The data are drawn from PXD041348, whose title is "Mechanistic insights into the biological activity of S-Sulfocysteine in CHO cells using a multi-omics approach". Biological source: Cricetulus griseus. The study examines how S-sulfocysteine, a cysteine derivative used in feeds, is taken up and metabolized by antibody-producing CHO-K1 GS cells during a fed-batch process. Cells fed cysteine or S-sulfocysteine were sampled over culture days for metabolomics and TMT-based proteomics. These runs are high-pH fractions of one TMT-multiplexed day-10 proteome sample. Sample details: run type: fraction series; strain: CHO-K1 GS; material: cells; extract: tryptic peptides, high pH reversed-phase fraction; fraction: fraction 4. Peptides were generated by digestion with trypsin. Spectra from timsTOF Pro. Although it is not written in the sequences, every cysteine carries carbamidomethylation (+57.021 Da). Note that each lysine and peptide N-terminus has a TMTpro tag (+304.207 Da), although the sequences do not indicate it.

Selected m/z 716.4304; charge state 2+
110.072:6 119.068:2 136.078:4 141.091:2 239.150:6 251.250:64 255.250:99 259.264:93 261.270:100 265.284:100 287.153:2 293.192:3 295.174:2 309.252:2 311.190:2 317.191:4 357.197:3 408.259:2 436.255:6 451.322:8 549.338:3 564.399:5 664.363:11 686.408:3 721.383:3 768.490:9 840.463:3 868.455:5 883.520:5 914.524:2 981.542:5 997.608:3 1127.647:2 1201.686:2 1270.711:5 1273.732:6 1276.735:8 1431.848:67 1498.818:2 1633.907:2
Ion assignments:
408.259: a1+
436.255: b1+
451.322: y1+
549.338: b2+
564.399: y2+
840.463: a5+
868.455: b5+
883.520: y5+
981.542: b6+
1431.848: p+
Candidate: MLTM(ox)ALK
Est. probability: 0.90
Competing matches: nothing close
Elemental formula: C51[13C]14H116N10[15N]4O16S2
Theoretical neutral mass: 1430.8486 Da
Mass error: -1.7 ppm
Matched intensity: 17%
Neutral mass: 1430.846 Da
Order not shown by the fragments: T3-A5